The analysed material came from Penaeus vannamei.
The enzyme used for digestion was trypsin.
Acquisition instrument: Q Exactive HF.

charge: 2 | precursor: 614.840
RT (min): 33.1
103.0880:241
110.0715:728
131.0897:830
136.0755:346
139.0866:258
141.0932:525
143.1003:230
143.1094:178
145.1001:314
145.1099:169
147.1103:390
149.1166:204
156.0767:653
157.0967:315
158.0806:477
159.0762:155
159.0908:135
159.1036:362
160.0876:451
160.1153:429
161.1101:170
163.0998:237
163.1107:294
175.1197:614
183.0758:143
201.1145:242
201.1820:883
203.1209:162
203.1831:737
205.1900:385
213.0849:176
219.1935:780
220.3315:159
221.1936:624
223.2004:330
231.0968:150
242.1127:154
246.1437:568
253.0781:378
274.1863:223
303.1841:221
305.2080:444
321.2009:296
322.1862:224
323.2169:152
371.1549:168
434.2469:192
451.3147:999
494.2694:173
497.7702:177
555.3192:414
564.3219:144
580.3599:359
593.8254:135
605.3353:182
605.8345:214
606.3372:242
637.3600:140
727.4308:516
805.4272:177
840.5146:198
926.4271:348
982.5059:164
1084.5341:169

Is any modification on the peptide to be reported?
Yes, report an iTRAQ 8-plex tag on K8.

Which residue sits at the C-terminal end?
K (lysine).

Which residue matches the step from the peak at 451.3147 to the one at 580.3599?
The gap comes to 129.0452. The residue that fits is glutamate (E), residue mass 129.0426.

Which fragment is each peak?
451.31 is y1 +K(+304.21), 580.36 is y2 +E, 727.43 is y3 +F, 840.51 is y4 +L, 564.32 is y7++ +GTE, 159.08 is b2 +TG, 242.11 is b3-H2O, 371.15 is b4-H2O, 605.83 is parent-H2O++, 606.34 is parent-H2O++ isotope

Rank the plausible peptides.
TGTELFEK(+304.21)
P(correct): 99%

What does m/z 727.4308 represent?
m/z 727.4308 = y3; the last 3 residues (FEK), charge 1+.

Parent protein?
DEP domain-containing protein (C7M84_000842, A0A3R7PAV7), residues 177 to 184.